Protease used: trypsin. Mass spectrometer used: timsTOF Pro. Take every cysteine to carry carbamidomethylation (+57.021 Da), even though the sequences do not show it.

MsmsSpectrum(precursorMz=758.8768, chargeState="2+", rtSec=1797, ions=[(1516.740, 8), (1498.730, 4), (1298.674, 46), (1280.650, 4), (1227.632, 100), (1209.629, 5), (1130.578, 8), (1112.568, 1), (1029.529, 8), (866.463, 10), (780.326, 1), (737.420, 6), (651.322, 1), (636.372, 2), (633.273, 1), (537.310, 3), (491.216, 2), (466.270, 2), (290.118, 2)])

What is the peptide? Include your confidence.
SMAPTYETVATAFK
Confidence: 99%

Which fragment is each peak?
290.118 is b3 | 466.270 is y4 | 491.216 is int PTYE | 537.310 is y5 | 633.273 is b6-H2O | 636.372 is y6 | 737.420 is y7 | 780.326 is b7 | 866.463 is y8 | 1029.529 is y9 | 1112.568 is y10-H2O | 1130.578 is y10 | 1209.629 is y11-H2O | 1227.632 is y11 | 1280.650 is y12-H2O | 1298.674 is y12 | 1516.740 is precursor

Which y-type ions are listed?
y4, y5, y6, y7, y8, y9, y10, y11 and y12.

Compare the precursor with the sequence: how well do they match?
Since the calculated m/z is 758.8712, the error works out to +7.3 ppm.

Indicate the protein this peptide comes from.
protein disulfide-isomerase (L916_06093, W2JAB3), residues 55 to 68 (other genes whose proteins hold it: 3).